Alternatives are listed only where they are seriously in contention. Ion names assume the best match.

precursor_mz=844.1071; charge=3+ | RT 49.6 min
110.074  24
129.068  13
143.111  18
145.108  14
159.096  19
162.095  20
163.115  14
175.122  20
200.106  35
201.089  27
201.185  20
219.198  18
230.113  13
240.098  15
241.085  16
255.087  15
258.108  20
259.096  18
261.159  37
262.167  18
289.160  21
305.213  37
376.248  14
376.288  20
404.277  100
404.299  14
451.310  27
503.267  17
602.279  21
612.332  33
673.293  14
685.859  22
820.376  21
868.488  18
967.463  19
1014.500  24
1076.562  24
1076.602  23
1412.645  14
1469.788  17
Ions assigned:
ion	m/z
H immonium	110.074
y2-NH3	201.089
tag ion	305.213
a1	376.288
b1	404.277
b6++	503.267
b8++	612.332
b9++	685.859
b5	868.488
b7	1076.602
b10	1469.788
Top candidate: [+304.2054]-VPYGFHAFFVTEDQLQEQA [0.90]
Modified residues: an iTRAQ 8-plex tag on the N-terminus | Chemical formula: C111[13C]7H168N27[15N]O34 | Monoisotopic mass: 2529.2483 Da | Matched intensity: 38%

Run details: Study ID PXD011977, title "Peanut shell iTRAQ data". organism=Arachis hypogaea. Recorded for this sample: run type: fraction series; material: shell; extract: high-pH reversed-phase peptide fraction; itraq channels: mixed treatment conditions. Protease: trypsin. Data were collected on TripleTOF 5600.